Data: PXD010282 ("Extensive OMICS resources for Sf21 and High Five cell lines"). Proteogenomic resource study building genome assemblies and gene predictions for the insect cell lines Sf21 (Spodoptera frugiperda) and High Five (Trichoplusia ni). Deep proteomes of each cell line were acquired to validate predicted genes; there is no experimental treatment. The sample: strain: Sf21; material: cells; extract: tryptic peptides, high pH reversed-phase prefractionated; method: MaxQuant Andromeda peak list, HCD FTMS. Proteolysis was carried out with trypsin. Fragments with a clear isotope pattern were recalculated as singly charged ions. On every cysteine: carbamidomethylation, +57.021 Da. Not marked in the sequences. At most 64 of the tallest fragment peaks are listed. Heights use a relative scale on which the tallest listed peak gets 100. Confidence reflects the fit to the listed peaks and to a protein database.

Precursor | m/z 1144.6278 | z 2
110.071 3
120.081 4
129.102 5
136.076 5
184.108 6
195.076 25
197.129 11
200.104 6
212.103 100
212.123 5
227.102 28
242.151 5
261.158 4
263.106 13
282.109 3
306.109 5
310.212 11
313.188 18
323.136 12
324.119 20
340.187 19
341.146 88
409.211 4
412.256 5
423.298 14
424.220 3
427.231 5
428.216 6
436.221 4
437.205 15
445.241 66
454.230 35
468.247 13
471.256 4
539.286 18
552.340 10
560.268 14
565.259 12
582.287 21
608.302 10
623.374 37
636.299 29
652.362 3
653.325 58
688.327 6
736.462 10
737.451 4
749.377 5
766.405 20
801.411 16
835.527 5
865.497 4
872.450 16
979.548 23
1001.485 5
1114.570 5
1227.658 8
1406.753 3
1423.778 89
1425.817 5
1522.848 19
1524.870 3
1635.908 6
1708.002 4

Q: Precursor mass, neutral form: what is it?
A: Using (m/z − 1.00728) × 2, the mass is 2287.241 Da.

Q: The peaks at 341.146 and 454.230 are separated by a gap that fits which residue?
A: For a gap of 113.084, the match is leucine or isoleucine (L/I), with residue mass 113.084.

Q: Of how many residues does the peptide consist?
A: 21 residues long.

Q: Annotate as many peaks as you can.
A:
261.158,y2
445.241,y4
560.268,y5
688.327,y6
801.411,y7
872.450,y8
1001.485,y9
1114.570,y10
1227.658,y11
1423.778,y13
1522.848,y14
212.103,b2
341.146,b3
454.230,b4
582.287,b5
653.325,b6
766.405,b7
129.102,y1-H2O
427.231,y4-H2O
428.216,y4-NH3
1406.753,y13-NH3
195.076,b2-NH3
323.136,b3-H2O
324.119,b3-NH3
436.221,b4-H2O
437.205,b4-NH3
565.259,b5-NH3
636.299,b6-NH3
749.377,b7-NH3
184.108,a2
197.129,int. VP
200.104,int. QA
227.102,int. PE
242.151,int. IQ
310.212,int. IVP
313.188,int. IQA
340.187,int. PEI
412.256,int. QAIV
423.298,int. PVLL
468.247,int. PEIQ
539.286,int. PEIQA
552.340,int. PVLLE
623.374,int. PVLLEA
652.362,int. PEIQAI

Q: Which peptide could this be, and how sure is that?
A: NPEIQAIVPVLLEALQDPSNK
Reliability: very strong, 99%

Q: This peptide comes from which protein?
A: LOW QUALITY PROTEIN: eIF-2-alpha kinase activator GCN1 (LOC118266886, A0A9R0EI93, Spodoptera frugiperda), residues 1560 to 1580 (not unique: other genes encoding it, 1).

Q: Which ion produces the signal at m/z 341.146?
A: The ion observed at m/z 341.146 is b3. It represents the first 3 residues (NPE), charge 1+.